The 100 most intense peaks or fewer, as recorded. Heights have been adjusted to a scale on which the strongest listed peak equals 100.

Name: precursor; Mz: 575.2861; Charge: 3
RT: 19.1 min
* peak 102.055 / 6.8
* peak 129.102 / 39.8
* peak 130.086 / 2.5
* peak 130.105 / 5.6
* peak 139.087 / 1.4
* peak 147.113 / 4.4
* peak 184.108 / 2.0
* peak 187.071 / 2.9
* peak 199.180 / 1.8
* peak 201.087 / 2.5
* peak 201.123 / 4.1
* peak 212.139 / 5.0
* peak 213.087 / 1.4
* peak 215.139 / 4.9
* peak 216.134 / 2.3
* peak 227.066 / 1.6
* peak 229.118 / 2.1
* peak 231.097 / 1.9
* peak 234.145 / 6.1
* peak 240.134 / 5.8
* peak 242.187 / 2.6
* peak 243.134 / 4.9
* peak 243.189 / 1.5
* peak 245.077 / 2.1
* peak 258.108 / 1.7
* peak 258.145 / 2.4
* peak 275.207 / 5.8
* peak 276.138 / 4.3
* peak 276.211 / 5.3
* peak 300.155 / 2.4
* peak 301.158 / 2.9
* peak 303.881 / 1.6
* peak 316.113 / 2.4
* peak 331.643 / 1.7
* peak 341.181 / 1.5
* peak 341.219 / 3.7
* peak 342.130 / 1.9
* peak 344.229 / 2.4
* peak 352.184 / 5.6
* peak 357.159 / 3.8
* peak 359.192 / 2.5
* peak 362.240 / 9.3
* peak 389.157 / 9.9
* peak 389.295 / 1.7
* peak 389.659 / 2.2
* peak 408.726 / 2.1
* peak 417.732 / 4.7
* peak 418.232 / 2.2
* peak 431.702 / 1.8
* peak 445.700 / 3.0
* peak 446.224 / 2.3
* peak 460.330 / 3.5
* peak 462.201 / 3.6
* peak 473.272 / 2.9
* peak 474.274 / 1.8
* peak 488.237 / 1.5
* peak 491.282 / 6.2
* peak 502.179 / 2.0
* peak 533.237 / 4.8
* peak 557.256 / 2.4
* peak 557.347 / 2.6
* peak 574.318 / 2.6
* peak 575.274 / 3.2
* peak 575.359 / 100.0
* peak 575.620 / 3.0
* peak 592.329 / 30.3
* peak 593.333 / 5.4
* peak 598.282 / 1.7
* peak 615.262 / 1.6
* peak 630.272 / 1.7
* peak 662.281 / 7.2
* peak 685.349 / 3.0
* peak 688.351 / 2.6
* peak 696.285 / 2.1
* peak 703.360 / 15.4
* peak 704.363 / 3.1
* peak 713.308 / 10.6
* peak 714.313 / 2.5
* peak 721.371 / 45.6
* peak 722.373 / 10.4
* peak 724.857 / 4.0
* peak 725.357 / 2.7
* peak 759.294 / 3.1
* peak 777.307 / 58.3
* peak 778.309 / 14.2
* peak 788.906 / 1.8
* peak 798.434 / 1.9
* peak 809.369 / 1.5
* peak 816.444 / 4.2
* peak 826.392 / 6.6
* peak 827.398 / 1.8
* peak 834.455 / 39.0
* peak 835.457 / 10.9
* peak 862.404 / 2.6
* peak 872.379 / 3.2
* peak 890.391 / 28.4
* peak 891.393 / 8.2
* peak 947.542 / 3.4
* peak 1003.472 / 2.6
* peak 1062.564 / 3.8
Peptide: M(+15.99)KGEAEDILETEKSK (99%)
Modifications: oxidation on M1
Share of listed intensity explained: 75%
Bond coverage: 13 of 14
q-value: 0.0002
Source protein: Plasminogen receptor (KT) (PLGRKT, Q9HBL7)
Position in protein: 106-120
Taxon: Homo sapiens
Stretches of unproven order: G3-E4
Marked peaks:
imm(E): 102.055
y(1)-H2O: 129.102
y(1)-NH3: 130.086
y(1)-H2O 13C: 130.105
y(1): 147.113
int GE: 187.071
int EA: 201.087
int DI-CO: 201.123
b(2)-CH4SO: 212.139
int ET-H2O: 213.087
int LE-CO: 215.139
y(2)-H2O: 216.134
int ED-H2O: 227.066
int DI: 229.118
int ET: 231.097
y(2): 234.145
int EK-H2O: 240.134
int LE: 243.134
int ED: 245.077
int GEA: 258.108
int EK: 258.145
b(2): 276.138
int AED: 316.113
b(6) 2+: 331.643
int TEK-H2O: 341.181
y(3)-H2O: 344.229
y(6)-H2O 2+: 352.184
int TEK: 359.192
y(3): 362.240
b(7) 2+: 389.157
b(7) 2+ 13C: 389.659
y(7)-H2O 2+: 408.726
y(7) 2+: 417.732
y(7) 2+ 13C: 418.232
b(8) 2+: 445.700
int TEKS: 446.224
b(4): 462.201
y(4)-H2O: 473.272
y(4)-H2O 13C: 474.274
int ETEK: 488.237
y(4): 491.282
b(5): 533.237
y(5): 592.329
y(5) 13C: 593.333
b(6)-CH4SO: 598.282
b(6): 662.281
y(6)-H2O: 703.360
y(6)-H2O 13C: 704.363
b(7)-CH4SO: 713.308
b(7)-CH4SO 13C: 714.313
y(6): 721.371
y(6) 13C: 722.373
y(13) 2+: 724.857
y(13) 2+ 13C: 725.357
b(7)-H2O: 759.294
b(7): 777.307
b(7) 13C: 778.309
y(14) 2+: 788.906
y(7)-H2O: 816.444
b(8)-CH4SO: 826.392
b(8)-CH4SO 13C: 827.398
y(7): 834.455
y(7) 13C: 835.457
b(8)-H2O: 872.379
b(8): 890.391
b(8) 13C: 891.393
y(8): 947.542
b(9): 1003.472
y(9): 1062.564

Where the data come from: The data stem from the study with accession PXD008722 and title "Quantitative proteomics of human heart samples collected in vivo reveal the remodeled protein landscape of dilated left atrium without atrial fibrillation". This sample is of Homo sapiens origin. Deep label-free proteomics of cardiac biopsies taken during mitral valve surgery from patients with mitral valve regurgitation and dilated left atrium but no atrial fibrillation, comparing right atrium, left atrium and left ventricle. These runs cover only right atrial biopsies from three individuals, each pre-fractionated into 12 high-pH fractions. Sample details: material: right atrium biopsy; clinical group: mitral valve regurgitation; fraction: 11. Protease: trypsin. MS instrument: Q Exactive | fragmentation: HCD.